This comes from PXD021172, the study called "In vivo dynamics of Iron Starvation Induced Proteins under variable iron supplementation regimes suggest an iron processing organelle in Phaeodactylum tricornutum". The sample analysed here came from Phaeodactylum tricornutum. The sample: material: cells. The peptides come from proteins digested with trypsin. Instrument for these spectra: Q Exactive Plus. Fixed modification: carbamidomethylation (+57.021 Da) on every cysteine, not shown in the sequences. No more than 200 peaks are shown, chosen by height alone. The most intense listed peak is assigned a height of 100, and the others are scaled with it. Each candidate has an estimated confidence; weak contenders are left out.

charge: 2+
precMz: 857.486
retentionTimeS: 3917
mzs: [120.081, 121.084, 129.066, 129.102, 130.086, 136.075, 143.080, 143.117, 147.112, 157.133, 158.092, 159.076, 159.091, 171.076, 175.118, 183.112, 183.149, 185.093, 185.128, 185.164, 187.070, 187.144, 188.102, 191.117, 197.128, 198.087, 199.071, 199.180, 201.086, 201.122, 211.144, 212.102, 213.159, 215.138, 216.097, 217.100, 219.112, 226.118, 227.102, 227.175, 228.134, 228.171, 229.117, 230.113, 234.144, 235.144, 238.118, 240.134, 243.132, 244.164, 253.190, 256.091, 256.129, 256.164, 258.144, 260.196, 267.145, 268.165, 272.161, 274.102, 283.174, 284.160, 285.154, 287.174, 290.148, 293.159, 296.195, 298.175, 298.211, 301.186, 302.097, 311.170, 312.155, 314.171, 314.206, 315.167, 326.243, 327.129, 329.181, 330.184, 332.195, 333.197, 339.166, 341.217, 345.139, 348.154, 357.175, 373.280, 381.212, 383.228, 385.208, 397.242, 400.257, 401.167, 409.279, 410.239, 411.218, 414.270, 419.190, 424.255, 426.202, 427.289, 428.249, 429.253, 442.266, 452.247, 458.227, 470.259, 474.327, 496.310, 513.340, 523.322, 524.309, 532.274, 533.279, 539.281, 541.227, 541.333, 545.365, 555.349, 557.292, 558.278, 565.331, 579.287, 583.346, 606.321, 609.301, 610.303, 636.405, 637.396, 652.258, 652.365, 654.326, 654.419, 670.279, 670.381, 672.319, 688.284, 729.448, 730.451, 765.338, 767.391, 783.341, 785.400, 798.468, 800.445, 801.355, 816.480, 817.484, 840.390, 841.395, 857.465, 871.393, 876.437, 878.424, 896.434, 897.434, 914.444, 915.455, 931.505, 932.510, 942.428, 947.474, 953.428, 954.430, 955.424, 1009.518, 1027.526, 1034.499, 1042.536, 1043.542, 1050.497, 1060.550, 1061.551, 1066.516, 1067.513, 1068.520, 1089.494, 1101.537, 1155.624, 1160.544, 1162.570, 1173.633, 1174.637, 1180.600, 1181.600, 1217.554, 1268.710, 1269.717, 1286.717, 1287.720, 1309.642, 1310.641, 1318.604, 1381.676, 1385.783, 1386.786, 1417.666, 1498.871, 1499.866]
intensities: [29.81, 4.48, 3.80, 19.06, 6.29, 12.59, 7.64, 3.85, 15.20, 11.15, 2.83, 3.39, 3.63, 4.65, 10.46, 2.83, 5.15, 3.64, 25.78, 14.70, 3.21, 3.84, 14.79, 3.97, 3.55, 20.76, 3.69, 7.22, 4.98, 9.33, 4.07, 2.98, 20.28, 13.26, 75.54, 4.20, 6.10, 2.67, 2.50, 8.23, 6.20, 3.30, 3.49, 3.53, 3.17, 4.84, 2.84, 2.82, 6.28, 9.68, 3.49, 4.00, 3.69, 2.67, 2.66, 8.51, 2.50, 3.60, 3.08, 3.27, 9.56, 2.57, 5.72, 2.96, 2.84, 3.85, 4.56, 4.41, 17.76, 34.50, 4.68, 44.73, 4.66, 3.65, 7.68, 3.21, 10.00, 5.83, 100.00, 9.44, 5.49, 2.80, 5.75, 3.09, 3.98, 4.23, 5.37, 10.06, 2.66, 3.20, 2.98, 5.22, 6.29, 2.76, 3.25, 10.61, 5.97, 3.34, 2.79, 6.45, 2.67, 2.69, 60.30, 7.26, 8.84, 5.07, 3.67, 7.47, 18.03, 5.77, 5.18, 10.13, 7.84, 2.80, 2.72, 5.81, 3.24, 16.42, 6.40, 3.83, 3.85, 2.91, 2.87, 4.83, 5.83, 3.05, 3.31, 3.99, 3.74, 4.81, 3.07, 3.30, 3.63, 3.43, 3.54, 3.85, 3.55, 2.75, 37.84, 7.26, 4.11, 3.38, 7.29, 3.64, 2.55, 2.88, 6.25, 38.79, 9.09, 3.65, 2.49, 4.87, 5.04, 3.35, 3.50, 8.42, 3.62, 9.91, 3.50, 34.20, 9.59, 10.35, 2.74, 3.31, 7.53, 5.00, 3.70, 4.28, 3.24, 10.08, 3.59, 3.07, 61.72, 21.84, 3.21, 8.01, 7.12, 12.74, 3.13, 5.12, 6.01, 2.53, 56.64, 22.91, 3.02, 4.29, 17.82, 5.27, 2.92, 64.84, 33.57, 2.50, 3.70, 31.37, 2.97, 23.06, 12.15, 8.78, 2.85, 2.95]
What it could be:
  NTLVLLEDSPSATLLK	confident
Chemical formula: C76H132N18O26; Calculated mass: 1712.9560 Da; Share of listed intensity explained: 62%; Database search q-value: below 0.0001; Protein match: Uncharacterized protein (PTTT1_LOCUS44190, A0A8J9XB89); Species: Phaeodactylum tricornutum; Measured neutral mass: 1712.957 Da; Order not fixed by the main ion series: N1-T2, P10-S11
Ion assignments:
  147.112 y1 +K
  260.196 y2 +L
  373.280 y3 +L
  474.327 y4 +T
  545.365 y5 +A
  729.448 y7 +PS
  816.480 y8 +S
  931.505 y9 +D
  1060.550 y10 +E
  1173.633 y11 +L
  1286.717 y12 +L
  1385.783 y13 +V
  1498.871 y14 +L
  216.097 b2 +NT
  329.181 b3 +L
  428.249 b4 +V
  541.333 b5 +L
  654.419 b6 +L
  129.102 y1-H2O
  130.086 y1-NH3
  798.468 y8-H2O
  1042.536 y10-H2O
  1155.624 y11-H2O
  1268.710 y12-H2O
  198.087 b2-H2O
  199.071 b2-NH3
  311.170 b3-H2O
  312.155 b3-NH3
  410.239 b4-H2O
  411.218 b4-NH3
  523.322 b5-H2O
  524.309 b5-NH3
  636.405 b6-H2O
  637.396 b6-NH3
  188.102 a2
  301.186 a3
  400.257 a4
  513.340 a5
  159.076 SA internal
  185.093 SP internal
  185.164 LV-CO internal
  187.144 TL-CO internal
  197.128 TL-H2O internal
  199.180 LL-CO internal
  213.159 LV internal
  215.138 TL internal
  227.175 LL internal
  238.118 PSA-H2O internal
  243.132 LE internal
  256.129 PSA internal
  296.195 TLV-H2O internal
  314.206 TLV internal
  326.243 LVL internal
  357.175 PSAT internal
  427.289 TLVL internal
  470.259 PSATL internal
  583.346 PSATLL internal
  217.100 b2 13C
  330.184 b3 13C
  429.253 b4 13C
  730.451 y7 13C
  817.484 y8 13C
  932.510 y9 13C
  1043.542 y10-H2O 13C
  1061.551 y10 13C
  1174.637 y11 13C
  1269.717 y12-H2O 13C
  1287.720 y12 13C
  1386.786 y13 13C
  1499.866 y14 13C
Probable second peptide in the scan: LAFAEILNTENNFSK/2 at m/z 855.94, with b2 185.128, y2 234.144, b3 332.195, y3 381.212, b5 532.274, y5 609.301, y8 953.428, y9 1066.516